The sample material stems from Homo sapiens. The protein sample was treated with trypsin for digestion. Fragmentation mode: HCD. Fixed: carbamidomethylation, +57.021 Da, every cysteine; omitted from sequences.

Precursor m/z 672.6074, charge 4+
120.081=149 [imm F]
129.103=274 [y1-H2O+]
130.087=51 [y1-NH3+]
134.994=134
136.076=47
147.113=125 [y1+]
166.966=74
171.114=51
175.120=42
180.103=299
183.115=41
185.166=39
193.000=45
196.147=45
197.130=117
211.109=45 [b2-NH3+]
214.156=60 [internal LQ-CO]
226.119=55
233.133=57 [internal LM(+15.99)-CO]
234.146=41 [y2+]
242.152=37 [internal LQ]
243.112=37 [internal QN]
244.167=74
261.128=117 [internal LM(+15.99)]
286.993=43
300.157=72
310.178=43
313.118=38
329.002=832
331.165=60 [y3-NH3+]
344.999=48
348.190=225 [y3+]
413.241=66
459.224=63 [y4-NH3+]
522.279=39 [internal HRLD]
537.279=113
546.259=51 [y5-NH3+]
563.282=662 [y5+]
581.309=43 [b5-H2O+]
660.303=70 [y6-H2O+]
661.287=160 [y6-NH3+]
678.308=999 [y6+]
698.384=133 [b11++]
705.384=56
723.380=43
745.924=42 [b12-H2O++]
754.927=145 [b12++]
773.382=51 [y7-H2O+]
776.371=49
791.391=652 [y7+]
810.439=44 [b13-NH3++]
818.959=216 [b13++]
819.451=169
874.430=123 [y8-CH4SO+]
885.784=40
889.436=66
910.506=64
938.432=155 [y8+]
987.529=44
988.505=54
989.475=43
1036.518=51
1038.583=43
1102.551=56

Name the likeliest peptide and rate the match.
- LNDKQKHRLDFLQLM(+15.99)IDSQNSK (prob. 0.99)

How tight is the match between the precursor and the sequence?
The calculated m/z comes out at 672.6038, for an error of +5.4 ppm.

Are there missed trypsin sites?
3, C-terminal to K4, K6 and R8.